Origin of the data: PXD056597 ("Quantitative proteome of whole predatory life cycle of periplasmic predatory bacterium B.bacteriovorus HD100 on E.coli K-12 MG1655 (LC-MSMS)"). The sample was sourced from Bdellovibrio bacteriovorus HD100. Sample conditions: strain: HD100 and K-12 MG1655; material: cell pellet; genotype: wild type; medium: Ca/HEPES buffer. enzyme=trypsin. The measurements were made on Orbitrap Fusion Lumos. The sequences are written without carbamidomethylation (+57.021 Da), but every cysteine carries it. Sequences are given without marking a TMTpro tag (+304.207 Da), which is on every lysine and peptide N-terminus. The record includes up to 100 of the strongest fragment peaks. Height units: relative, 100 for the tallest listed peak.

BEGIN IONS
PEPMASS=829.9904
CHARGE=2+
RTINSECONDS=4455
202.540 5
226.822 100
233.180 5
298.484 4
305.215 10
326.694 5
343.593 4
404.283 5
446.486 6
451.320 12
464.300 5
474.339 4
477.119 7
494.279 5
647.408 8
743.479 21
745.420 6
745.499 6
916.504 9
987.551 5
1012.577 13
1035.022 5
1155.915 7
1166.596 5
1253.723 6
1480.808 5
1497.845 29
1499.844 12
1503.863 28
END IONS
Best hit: TQLGPDAIILSAR
ID confidence: 0.90
Modified residues: only the fixed ones
Formula: C67[13C]7H128N18[15N]2O22
Calculated mass: 1657.9688 Da
Precursor error: -1.5 ppm
Share of listed intensity explained: 21%
Cleavages seen: 4 of 12
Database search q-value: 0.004
Protein match: Flagellar biosynthesis protein FlhF (flhF, Q6MI52)
Location: 10-22
Taxon: Bdellovibrio bacteriovorus
Annotation: 305.215 cleaved tag, 647.408 b3+, 743.479 y7+, 916.504 b6+, 987.551 b7+, 1012.577 y10+, 1253.723 y12+